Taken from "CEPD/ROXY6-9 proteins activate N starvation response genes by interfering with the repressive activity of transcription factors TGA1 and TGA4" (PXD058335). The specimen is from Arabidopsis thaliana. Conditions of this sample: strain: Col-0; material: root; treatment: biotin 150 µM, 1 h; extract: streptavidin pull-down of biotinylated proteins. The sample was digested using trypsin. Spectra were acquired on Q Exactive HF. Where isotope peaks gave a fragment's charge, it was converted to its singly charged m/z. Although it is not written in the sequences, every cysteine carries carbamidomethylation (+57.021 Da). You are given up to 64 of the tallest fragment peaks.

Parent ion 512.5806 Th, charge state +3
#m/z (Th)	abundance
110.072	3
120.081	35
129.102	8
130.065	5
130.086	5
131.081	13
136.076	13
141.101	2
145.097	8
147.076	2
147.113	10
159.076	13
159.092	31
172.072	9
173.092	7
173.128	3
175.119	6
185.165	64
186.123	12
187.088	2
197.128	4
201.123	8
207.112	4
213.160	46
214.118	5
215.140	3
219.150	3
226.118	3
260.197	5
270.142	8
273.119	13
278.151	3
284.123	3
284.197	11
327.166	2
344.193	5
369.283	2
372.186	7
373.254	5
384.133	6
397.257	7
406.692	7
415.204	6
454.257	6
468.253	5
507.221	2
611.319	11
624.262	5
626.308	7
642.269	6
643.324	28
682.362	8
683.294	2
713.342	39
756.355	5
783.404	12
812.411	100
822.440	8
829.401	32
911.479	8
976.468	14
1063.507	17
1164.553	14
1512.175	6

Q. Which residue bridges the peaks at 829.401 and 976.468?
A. The two peaks differ by 147.067; this matches phenylalanine (F), residue mass 147.068.

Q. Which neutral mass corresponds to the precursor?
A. The m/z less the proton mass (1.00728), all multiplied by 3, is 1534.720 Da.

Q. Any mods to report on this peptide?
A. Modifications to report: none.

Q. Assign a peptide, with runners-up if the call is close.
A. TGNVTSFWMDHIK (0.99)

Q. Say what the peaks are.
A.
110.072 → Imm-H
120.081 → Imm-F
129.102 → y1-H2O
130.086 → y1-NH3
131.081 → a2
147.113 → y1
159.076 → b2
159.092 → Imm-W
260.197 → y2
273.119 → b3
344.193 → a4
372.186 → b4
384.133 → int. MDH
397.257 → y3
406.692 → y6-NH3 2+
415.204 → y6 2+
643.324 → y5
829.401 → y6
976.468 → y7
1063.507 → y8
1164.553 → y9

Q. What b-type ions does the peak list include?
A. b2, b3 and b4.

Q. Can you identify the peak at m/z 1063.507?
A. That peak, m/z 1063.507, is y8: the last 8 residues (SFWMDHIK), charge 1+.

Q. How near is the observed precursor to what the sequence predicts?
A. Computed m/z 512.5819, giving -2.5 ppm error.